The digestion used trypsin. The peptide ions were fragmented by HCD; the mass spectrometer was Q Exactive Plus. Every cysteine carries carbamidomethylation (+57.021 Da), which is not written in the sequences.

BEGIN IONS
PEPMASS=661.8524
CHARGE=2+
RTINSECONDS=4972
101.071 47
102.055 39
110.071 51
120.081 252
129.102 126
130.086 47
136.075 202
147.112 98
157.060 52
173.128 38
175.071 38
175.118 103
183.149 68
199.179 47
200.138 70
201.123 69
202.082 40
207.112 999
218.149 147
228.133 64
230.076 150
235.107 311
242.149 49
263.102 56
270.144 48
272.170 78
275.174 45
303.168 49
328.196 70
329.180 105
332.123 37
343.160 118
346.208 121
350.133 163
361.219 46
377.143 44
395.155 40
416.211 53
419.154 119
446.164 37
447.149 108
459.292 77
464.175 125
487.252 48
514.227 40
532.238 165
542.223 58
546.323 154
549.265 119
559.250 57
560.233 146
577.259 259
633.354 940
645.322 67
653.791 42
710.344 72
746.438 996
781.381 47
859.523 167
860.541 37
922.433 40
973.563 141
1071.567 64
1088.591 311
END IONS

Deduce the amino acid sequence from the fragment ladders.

From precursor m/z 661.8524 and charge 2+, the neutral mass comes to 1321.690 Da.

y series | from C-terminus | start H2O + H+ (19.018):
y1 147.112: +128.094 = K
y2 218.149: +71.037 = A
y3 346.208: +128.059 = Q
y4 459.292: +113.084 = L/I
y5 546.323: +87.031 = S
y6 633.354: +87.031 = S
y7 746.438: +113.084 = L/I
y8 859.523: +113.085 = L/I
y9 973.563: +114.040 = N
y10 1088.591: +115.028 = D
MH+ - last y ion: 234.11 = a gap that may be A + Y, or F + S, or H + P (this step gives no order)

Start at 1.007 (a proton) and follow the b series from the N-terminus:
b2 235.107: +234.100 = a gap that may be A + Y, or F + S, or H + P (this step gives no order)
b3 350.133: +115.026 = D
b4 464.175: +114.042 = N
b5 577.259: +113.084 = L/I

These singly charged ions give only part of the sequence: [234.100 Da]DNLLSSLQAK. I and L are not distinguished.

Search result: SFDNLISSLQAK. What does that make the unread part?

Gap 234.100 -> SF (234.100)
Whole peptide: calculated 1321.688 Da, measured 1321.690.

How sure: 0.99
Peak identities:
ion	m/z
y1	147.112
y2	218.149
y3	346.208
y4	459.292
y5	546.323
y6	633.354
y7	746.438
y8	859.523
y9	973.563
y10	1088.591
b2	235.107
b3	350.133
b4	464.175
b5	577.259
y1-H2O	129.102
y1-NH3	130.086
y2-H2O	200.138
y2-NH3	201.123
y3-H2O	328.196
y3-NH3	329.180
y10-NH3	1071.567
b3-H2O	332.123
b4-H2O	446.164
b4-NH3	447.149
b5-H2O	559.250
b5-NH3	560.233
a2	207.112
a5	549.265
int. SS-H2O	157.060
int. SS	175.071
int. DN-CO	202.082
int. NL	228.133
int. DN	230.076
int. LQ	242.149
int. FD	263.102
int. DNL	343.160
int. FDN	377.143
int. SSLQ	416.211
Imm-Q	101.071
Imm-F	120.081